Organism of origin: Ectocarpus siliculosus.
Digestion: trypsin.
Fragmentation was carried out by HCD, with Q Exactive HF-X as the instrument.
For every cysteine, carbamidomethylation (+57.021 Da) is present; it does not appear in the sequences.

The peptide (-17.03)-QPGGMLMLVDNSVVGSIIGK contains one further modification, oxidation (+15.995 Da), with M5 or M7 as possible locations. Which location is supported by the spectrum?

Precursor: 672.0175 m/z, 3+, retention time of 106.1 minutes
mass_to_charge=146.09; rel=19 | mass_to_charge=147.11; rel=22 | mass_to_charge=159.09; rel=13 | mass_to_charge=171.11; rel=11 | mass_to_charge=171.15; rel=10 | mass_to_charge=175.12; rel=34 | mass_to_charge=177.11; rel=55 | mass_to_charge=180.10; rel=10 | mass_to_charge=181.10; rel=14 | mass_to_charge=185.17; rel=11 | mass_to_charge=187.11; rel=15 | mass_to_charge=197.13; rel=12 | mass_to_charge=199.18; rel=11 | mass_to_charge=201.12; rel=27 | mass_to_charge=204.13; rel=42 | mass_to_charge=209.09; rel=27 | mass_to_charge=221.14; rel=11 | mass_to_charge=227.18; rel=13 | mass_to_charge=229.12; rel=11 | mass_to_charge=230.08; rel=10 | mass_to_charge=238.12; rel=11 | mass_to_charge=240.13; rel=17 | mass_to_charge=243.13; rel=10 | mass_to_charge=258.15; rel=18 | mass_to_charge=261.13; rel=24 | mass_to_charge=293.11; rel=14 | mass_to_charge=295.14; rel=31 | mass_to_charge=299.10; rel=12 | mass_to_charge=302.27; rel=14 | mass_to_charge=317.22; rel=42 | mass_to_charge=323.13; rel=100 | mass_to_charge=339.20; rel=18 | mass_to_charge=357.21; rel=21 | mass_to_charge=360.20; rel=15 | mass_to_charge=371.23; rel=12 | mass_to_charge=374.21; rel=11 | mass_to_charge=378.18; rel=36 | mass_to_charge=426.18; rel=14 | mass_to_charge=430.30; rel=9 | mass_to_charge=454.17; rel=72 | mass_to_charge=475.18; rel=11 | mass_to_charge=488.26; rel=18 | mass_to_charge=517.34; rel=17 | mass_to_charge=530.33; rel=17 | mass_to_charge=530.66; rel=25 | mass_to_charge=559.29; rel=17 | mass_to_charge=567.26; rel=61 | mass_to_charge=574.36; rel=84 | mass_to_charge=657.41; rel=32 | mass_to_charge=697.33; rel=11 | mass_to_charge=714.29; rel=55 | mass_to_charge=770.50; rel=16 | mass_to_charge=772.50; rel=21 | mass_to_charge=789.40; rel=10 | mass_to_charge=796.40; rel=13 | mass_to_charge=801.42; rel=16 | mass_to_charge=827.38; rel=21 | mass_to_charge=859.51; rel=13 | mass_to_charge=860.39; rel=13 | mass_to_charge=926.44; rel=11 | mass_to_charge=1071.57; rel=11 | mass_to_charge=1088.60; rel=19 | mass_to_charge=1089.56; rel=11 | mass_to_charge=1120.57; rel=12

M7 carries the modification: (-17.03)-QPGGMLM(+15.99)LVDNSVVGSIIGK. The site that agrees with b5 at 454.17 and b6 at 567.26 is M7 and not M5.

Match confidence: 0.99
Fragment matches:
b4 323.13
y6 574.36
b5 454.17
b6 567.26
b7 714.29
y3 317.22
y2 204.13
a4 295.14
b2 209.09
SI internal 201.12
LM(+15.99) internal 261.13
y1 147.11
VGSI internal 357.21
b8 827.38
y11 1088.60
GSI internal 258.15
GSI-H2O internal 240.13
y5 517.34
M(+15.99)LV internal 360.20
y2-NH3 187.11
a5 426.18
a2 181.10
II internal 227.18
GSII internal 371.23
LM(+15.99)L internal 374.21
II-CO internal 199.18
IG internal 171.11
a3 238.12
b9 926.44
y11-NH3 1071.57
DN internal 230.08
y4 430.30